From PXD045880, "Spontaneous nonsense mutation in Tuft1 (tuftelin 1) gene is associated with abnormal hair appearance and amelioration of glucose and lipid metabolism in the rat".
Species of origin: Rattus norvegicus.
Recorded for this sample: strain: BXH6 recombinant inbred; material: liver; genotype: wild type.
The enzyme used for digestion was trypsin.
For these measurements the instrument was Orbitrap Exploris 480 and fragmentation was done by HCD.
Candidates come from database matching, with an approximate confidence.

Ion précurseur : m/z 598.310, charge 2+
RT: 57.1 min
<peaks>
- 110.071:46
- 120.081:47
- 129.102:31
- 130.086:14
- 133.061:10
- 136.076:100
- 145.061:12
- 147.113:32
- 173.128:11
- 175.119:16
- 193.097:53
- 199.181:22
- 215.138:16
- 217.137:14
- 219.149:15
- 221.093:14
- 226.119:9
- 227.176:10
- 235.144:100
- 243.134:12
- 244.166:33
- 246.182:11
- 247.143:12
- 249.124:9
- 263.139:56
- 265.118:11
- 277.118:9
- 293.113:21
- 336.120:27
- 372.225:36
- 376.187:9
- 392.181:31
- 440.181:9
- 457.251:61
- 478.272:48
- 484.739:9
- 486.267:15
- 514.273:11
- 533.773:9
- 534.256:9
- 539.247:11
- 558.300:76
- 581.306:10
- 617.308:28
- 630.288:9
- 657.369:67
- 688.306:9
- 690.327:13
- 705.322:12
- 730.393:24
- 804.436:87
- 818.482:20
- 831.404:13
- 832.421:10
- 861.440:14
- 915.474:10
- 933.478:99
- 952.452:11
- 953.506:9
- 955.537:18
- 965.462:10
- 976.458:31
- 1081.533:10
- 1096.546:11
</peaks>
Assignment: VYEFVTPGGAR (confidence 99%)
Calculated monoisotopic mass: 1194.6033 Da | Cleavages seen: 7 of 10 | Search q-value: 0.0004 | From protein: Interferon regulatory factor 3 (Irf3, F7EXX5) | Taxon: Rattus norvegicus | Observed mass: 1194.605 Da | Order taken from the database: P7-A10
Labelled peaks: a2 235.144, Y immonium 136.076, y9 933.478, y8 804.436, y6 558.300, y7 657.369, y5 457.251, b2 263.139, F immonium 120.081, b3 392.181, int. YE 293.113, y1 175.119, int. FV-28 219.149, int. FV 247.143, y10 1096.546, b4 539.247, int. YE-28 265.118, y9-18 915.474, int. EFV 376.187, int. EF 277.118, int. EF-28 249.124, int. YEF 440.181